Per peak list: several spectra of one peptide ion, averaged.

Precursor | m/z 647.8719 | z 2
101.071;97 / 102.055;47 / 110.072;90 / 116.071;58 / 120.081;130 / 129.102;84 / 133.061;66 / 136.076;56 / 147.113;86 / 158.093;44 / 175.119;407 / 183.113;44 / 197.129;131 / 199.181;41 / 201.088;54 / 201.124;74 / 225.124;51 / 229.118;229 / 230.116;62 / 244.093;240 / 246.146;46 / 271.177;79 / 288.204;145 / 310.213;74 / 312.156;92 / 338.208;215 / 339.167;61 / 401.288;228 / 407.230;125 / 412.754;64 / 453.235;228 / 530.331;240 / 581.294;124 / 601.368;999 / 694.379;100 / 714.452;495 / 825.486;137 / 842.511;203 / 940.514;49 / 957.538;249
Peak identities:
mz,ion
175.119,y1
288.204,y2
401.288,y3
530.331,y4
601.368,y5
714.452,y6
842.511,y7
957.538,y8
225.124,b2
338.208,b3
453.235,b4
581.294,b5
694.379,b6
158.093,y1-NH3
271.177,y2-NH3
825.486,y7-NH3
412.754,y7-H2O^2
940.514,y8-NH3
197.129,a2
310.213,a3
201.088,internal-AE
201.124,internal-LD-CO
229.118,internal-LD
244.093,internal-DQ
101.071,imm. Q
102.055,imm. E
Leading candidate: E[-18.0106]LLDQIAELLR, high
Mods: cyclisation to pyroglutamate on E1
Formula: C58H99N15O18
Cleavages seen: 9 of 10
Order not shown by the fragments: E1-L2

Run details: The analysed material came from Escherichia coli. Fragmentation was done with HCD.